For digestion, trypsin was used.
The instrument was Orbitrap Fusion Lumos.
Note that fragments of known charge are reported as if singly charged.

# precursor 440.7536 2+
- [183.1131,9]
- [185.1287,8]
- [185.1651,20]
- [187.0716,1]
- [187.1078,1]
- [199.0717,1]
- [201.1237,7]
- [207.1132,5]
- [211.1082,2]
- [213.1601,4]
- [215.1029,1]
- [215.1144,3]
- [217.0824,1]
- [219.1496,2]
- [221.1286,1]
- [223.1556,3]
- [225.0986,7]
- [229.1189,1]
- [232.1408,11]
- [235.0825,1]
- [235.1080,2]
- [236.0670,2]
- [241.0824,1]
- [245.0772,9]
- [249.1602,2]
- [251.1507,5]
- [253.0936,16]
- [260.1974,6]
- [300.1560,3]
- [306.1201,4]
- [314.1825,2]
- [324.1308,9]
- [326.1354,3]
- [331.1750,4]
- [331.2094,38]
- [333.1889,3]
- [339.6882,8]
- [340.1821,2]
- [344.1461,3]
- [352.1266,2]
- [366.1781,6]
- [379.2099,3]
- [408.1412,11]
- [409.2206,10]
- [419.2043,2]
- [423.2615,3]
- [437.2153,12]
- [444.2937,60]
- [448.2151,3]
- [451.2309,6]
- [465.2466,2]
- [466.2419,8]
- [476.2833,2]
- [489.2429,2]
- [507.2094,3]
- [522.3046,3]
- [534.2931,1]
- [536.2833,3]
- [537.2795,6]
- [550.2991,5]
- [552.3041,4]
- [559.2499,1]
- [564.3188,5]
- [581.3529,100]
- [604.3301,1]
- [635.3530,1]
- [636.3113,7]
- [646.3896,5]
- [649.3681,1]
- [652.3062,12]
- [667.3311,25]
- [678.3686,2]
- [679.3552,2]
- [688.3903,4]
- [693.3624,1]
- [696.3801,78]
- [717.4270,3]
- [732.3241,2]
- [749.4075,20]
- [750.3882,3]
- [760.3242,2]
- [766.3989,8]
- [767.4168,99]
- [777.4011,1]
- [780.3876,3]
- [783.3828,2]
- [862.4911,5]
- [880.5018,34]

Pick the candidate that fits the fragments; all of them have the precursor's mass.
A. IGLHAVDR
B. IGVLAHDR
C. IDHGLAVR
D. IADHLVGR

Candidate D. Ion matches (b and y): 1 for A, 1 for B, 4 for C and 11 for D.

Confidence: 0.99
Peak assignments: 232.14 = y2, 331.21 = y3, 444.29 = y4, 581.35 = y5, 696.38 = y6, 767.42 = y7, 185.13 = b2, 300.16 = b3, 437.22 = b4, 550.30 = b5, 649.37 = b6, 215.11 = y2-NH3, 314.18 = y3-NH3, 678.37 = y6-H2O, 679.36 = y6-NH3, 339.69 = y6-H2O(2+), 340.18 = y6-NH3(2+), 749.41 = y7-H2O, 750.39 = y7-NH3, 419.20 = b4-H2O, 409.22 = a4, 522.30 = a5, 880.50 = precursor, 185.17 = int. LV-CO, 187.07 = int. AD, 213.16 = int. LV, 223.16 = int. HL-CO, 225.10 = int. DH-CO, 251.15 = int. HL, 253.09 = int. DH, 324.13 = int. ADH, 366.18 = int. DHL, 465.25 = int. DHLV